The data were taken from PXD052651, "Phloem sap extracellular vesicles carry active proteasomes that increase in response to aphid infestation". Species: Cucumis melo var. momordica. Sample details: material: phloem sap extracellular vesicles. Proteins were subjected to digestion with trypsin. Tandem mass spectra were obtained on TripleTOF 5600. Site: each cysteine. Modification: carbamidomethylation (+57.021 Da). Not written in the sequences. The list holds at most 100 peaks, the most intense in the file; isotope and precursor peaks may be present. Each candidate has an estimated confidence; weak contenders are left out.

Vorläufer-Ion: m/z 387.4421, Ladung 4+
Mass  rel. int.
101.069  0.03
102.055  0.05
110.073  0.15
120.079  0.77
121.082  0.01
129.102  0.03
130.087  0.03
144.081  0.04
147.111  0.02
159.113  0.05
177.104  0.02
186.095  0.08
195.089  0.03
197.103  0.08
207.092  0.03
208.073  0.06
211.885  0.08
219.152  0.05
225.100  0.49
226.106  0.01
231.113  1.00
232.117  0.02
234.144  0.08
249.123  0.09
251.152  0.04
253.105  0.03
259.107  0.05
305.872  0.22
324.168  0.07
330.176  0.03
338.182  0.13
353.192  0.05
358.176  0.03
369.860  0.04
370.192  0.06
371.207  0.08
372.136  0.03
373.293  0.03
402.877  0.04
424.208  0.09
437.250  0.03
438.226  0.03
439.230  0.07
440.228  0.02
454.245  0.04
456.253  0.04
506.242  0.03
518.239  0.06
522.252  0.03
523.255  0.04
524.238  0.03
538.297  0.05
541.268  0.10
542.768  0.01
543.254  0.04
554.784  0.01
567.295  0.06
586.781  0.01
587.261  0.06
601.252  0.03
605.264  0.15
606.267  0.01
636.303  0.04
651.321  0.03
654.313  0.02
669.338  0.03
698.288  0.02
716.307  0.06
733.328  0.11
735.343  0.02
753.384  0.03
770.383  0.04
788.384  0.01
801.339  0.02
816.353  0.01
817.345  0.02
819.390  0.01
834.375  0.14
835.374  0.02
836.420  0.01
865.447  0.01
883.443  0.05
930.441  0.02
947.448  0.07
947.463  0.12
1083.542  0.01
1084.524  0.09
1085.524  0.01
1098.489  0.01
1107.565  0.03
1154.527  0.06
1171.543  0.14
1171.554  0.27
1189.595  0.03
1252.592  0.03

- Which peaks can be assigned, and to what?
  101.069 is imm. Q, 102.055 is a1, 110.073 is imm. H, 120.079 is imm. F, 121.082 is imm. F M+1, 129.102 is y1-H2O, 130.087 is y1-NH3, 147.111 is y1, 197.103 is internal SH-CO, 225.100 is internal SH, 234.144 is y2, 249.123 is a2, 251.152 is internal HL, 259.107 is b2-H2O, 324.168 is internal VSH, 338.182 is internal SHL, 353.192 is y3-H2O, 358.176 is b3-H2O, 371.207 is y3, 424.208 is y11³⁺, 437.250 is internal VSHL, 439.230 is internal SHLT, 506.242 is b9-H2O²⁺, 518.239 is y4, 542.768 is y9²⁺, 587.261 is y5-H2O, 605.264 is y5, 606.267 is y5 M+1, 716.307 is y6-NH3, 733.328 is y6, 770.383 is y7-CH4SO, 816.353 is y7-H2O, 817.345 is y7-NH3, 834.375 is y7, 835.374 is y7 M+1, 930.441 is y8-NH3, 947.463 is y8, 1084.524 is y9, 1085.524 is y9 M+1, 1154.527 is y10-NH3, 1171.554 is y10, 1252.592 is y11-H2O

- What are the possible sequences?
  EFVSHLTQSM[Oxidation]HSK
Confidence in the match: strong

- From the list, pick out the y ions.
  y1, y2, y3, y4, y5, y6, y7, y8, y9, y10 and y11.

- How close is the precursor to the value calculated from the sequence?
  Calculated m/z: 387.4384; error: +9.5 ppm.

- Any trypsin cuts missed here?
  Missed sites: 0.

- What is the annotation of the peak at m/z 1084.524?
  m/z 1084.524 represents y9, namely the last 9 residues (HLTQSMHSK), charge 1+.